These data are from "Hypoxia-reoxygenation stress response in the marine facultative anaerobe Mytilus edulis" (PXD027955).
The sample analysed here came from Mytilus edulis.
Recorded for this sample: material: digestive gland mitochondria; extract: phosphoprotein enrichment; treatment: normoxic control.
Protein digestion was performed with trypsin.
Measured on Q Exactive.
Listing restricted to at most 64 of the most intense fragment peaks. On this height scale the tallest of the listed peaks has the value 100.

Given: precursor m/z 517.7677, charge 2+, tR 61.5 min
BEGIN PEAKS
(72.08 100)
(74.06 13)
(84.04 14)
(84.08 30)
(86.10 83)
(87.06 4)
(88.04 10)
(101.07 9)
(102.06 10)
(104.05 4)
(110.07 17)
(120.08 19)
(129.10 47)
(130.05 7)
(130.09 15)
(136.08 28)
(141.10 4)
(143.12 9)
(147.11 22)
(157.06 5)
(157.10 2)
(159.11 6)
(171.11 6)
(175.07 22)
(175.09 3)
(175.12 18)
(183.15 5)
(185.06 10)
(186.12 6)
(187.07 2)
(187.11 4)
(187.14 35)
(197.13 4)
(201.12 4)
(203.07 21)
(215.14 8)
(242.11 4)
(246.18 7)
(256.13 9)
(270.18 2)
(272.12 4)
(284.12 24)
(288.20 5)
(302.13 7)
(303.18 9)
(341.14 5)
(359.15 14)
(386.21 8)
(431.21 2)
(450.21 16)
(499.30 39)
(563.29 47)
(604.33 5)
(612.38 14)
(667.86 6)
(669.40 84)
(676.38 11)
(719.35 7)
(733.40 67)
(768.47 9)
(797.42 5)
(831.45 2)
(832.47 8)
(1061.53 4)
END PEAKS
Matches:
#1 DSVGILM[Oxidation]QR (99%)
Chemical formula: C42H75N13O15S
Precursor mass error: -1.7 ppm
Intensity explained: 71%
Backbone bonds with an ion: 7 of 8
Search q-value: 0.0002
Protein's organism: Mytilus edulis
Residues whose order the peaks leave open: D1-S2
Matched peaks: 175.12 is y_1 +R | 303.18 is y_2 +Q | 450.21 is y_3 +M[Oxidation] | 563.29 is y_4 +L | 676.38 is y_5 +I | 733.40 is y_6 +G | 832.47 is y_7 +V | 203.07 is b_2 +DS | 302.13 is b_3 +V | 359.15 is b_4 +G | 386.21 is y_3-CH4SO | 499.30 is y_4-CH4SO | 612.38 is y_5-CH4SO | 669.40 is y_6-CH4SO | 768.47 is y_7-CH4SO | 185.06 is b_2-H2O | 284.12 is b_3-H2O | 341.14 is b_4-H2O | 88.04 is a_1 | 175.07 is a_2 | 129.10 is internal-VG-CO | 143.12 is internal-GI-CO | 157.10 is internal-VG | 159.11 is internal-SV-CO | 171.11 is internal-GI | 187.11 is internal-SV | 270.18 is internal-VGI | 72.08 is V immonium | 84.04 is Q-NH3 immonium | 86.10 is L/I immonium | 101.07 is Q immonium | 104.05 is M immonium